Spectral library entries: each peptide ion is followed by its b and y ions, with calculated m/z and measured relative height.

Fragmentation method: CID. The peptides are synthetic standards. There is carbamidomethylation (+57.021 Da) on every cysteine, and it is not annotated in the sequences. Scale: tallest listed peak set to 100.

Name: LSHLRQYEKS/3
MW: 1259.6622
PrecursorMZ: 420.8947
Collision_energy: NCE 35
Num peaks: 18
201.123 12 b2
234.145 4 y2
304.187 12 b5++
327.658 2 y5++
338.182 15 b3
363.187 8 y3
368.217 13 b6++
405.709 37 y6++
449.748 6 b7++
451.266 4 b4
462.251 33 y7++
514.270 25 b8++
526.251 6 y4
530.780 100 y8++
574.296 71 y9++
578.317 38 b9++
654.309 2 y5
1027.532 2 b8

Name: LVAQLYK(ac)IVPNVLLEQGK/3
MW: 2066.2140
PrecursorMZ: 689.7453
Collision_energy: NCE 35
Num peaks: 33
213.160 1 b2
284.197 4 b3
332.193 3 y3
393.740 1 y7++
412.255 2 b4
429.758 9 b7++
461.235 10 y4
486.300 20 b8++
499.287 67 y9++
525.340 5 b5
535.834 44 b9++
548.822 10 y10++
574.320 10 y5
584.360 1 b10++
605.364 4 y11++
641.382 3 b11++
747.458 9 b13++
771.948 4 y13++
786.472 4 y7
804.000 9 b14++
828.490 2 y14++
858.508 15 b7
868.521 2 b15++
892.519 3 y15++
900.515 3 y8
928.038 10 y16++
932.551 3 b16++
961.062 6 b17++
971.592 45 b8
977.572 1 y17++
997.568 100 y9
1070.661 29 b9
1096.636 4 y10

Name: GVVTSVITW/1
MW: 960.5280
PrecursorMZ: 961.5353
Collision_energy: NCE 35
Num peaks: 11
306.145 2 y2
357.213 4 b4
419.229 1 y3
444.245 4 b5
518.297 2 y4
543.314 41 b6
605.329 5 y5
656.398 72 b7
706.377 14 y6
757.445 100 b8
805.445 6 y7

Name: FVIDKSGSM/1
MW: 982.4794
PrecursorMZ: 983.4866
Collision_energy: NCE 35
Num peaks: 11
360.228 10 b3
381.144 1 y4
475.255 41 b4
509.239 34 y5
603.350 37 b5
624.266 57 y6
690.382 81 b6
737.350 51 y7
747.404 39 b7
834.436 100 b8
836.418 5 y8

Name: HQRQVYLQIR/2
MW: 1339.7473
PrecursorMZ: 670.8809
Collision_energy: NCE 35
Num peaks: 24
266.125 10 b2
288.203 10 y2
325.180 7 b5++
396.242 7 y6++
406.712 10 b6++
416.262 22 y3
422.226 22 b3
460.272 7 y7++
463.254 17 b7++
527.283 100 b8++
529.346 24 y4
538.322 32 y8++
550.284 12 b4
583.825 34 b9++
602.352 46 y9++
649.353 71 b5
692.409 34 y5
791.477 29 y6
812.416 20 b6
919.536 98 y7
925.500 32 b7
1053.559 34 b8
1075.637 7 y8
1166.643 63 b9

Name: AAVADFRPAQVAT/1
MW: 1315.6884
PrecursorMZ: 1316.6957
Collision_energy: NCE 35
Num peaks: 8
586.320 2 y6
731.383 5 b7
742.421 1 y7
889.489 100 y8
1004.516 2 y9
1027.532 1 b10
1174.621 1 y11
1245.659 6 y12

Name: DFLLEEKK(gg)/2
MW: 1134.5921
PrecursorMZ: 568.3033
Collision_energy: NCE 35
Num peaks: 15
261.156 11 y1
263.103 54 b2
376.187 72 b3
380.714 1 y5++
389.251 11 y2
437.256 23 y6++
489.271 27 b4
510.790 34 y7++
518.293 36 y3
618.313 14 b5
647.336 100 y4
747.356 9 b6
760.420 94 y5
873.504 35 y6
875.451 4 b7

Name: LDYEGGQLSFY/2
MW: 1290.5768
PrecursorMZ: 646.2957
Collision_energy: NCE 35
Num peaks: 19
182.081 5 y1
229.118 28 b2
329.150 13 y2
392.182 18 b3
416.182 15 y3
521.224 32 b4
529.266 15 y4
578.246 7 b5
635.267 5 b6
657.324 3 y5
714.346 8 y6
763.326 7 b7
771.367 88 y7
876.410 67 b8
900.410 48 y8
963.442 13 b9
1063.473 100 y9
1110.510 63 b10
1178.500 17 y10

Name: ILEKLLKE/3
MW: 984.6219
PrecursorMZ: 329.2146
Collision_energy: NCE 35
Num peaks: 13
148.060 3 y1
227.175 13 b2
242.660 2 b4++
251.665 6 y4++
276.155 2 y2
299.202 2 b5++
315.713 3 y5++
380.234 47 y6++
389.239 4 y3
436.776 100 y7++
484.313 2 b4
502.324 3 y4
630.419 1 y5